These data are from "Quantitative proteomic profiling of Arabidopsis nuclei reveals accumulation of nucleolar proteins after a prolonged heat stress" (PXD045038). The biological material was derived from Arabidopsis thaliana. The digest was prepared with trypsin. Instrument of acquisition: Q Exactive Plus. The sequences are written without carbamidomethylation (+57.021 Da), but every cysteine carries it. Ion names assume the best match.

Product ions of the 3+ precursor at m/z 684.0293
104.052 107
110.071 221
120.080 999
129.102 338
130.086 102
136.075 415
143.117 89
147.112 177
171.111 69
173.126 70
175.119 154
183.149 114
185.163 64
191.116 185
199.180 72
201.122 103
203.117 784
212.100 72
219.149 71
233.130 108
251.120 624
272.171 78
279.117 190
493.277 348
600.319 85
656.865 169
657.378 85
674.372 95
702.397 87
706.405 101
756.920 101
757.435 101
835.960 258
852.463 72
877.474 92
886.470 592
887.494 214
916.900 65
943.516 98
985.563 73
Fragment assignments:
175.119,y1
272.171,y2
985.563,y9
493.277,y9^2
600.319,y11^2
656.865,y12^2
706.405,y13^2
756.920,y14^2
835.960,y16^2
886.470,y17^2
279.117,b2
877.474,y17-18^2
251.120,a2
173.126,internal TV-28
201.122,internal TV
104.052,M immonium
120.080,F immonium
Possible identities:
1) FMTGTTVLVDGAQSLTRPR - very high
Chemical formula: C88H148N26O28S | Explained intensity: 53% | Backbone bonds with an ion: 9 of 18 | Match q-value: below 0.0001 | Observed mass: 2049.066 Da | Order not fixed by the main ion series: F1-M2, G4-T5, V9-D10, G11-R17